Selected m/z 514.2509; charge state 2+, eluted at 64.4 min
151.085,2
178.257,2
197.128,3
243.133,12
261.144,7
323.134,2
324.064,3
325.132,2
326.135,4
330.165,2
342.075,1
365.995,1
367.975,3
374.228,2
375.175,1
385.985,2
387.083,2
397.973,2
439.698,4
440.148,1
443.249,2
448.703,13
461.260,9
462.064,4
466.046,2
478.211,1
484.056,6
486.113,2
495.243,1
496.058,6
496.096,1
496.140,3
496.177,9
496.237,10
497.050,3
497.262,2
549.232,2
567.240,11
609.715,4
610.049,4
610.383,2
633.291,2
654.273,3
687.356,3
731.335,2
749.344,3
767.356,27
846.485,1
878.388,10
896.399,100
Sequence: EPNPESLEL - 0.99
Molecular formula: C44H70N10O18
Calculated monoisotopic mass: 1026.4870 Da
Intensity explained: 63%
Bonds covered: 5 of 8
Protein match: Hypoxia-inducible factor 1-alpha (HIF1A, Q16665)
Species: Homo sapiens
Residues the ladder does not order: E1-N3, P4-E5
Annotation: 896.399 = b8, 767.356 = b7, 243.133 = y2-H2O, 567.240 = b5, 878.388 = b8-H2O, 461.260 = y4, 261.144 = y2, 654.273 = b6, 687.356 = y6, 749.344 = b7-H2O, 330.165 = internal ESL, 443.249 = y4-H2O, 323.134 = b3-H2O, 549.232 = b5-H2O, 374.228 = y3

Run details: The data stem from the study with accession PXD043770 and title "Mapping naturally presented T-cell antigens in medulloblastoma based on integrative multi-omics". The specimen is from Homo sapiens. The sample: material: brain tumor tissue; clinical group: medulloblastoma; extract: HLA class I immunoprecipitation (W6/32). The samples were not digested with a protease. The mass spectrometer used was Orbitrap Fusion Lumos, with CID as the fragmentation method.